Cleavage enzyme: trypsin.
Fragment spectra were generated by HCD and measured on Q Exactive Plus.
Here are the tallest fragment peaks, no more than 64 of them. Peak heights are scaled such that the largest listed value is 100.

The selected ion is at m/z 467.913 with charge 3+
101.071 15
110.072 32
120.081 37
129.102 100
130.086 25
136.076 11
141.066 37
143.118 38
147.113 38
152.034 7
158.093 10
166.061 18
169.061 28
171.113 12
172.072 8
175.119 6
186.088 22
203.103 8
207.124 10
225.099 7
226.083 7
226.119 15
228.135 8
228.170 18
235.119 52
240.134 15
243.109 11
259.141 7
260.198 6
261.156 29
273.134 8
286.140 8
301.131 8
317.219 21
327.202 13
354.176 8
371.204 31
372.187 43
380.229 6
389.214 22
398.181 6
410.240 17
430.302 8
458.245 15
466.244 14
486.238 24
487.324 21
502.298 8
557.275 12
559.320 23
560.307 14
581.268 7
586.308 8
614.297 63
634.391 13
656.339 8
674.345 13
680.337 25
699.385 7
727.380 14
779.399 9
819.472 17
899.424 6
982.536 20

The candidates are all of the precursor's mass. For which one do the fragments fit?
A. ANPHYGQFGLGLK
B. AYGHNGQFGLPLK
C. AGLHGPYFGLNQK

(A)

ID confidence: firm
Fragment annotation:
mz,ion
101.07,Imm-Q
110.07,Imm-H
120.08,Imm-F
129.10,y1-H2O
130.09,y1-NH3
136.08,Imm-Y
147.11,y1
158.09,a2
169.06,b2-NH3
186.09,b2
228.14,int GLG
260.20,y2
317.22,y3
398.18,int PHY
410.24,y8++
430.30,y4
487.32,y5
634.39,y6
819.47,y8
982.54,y9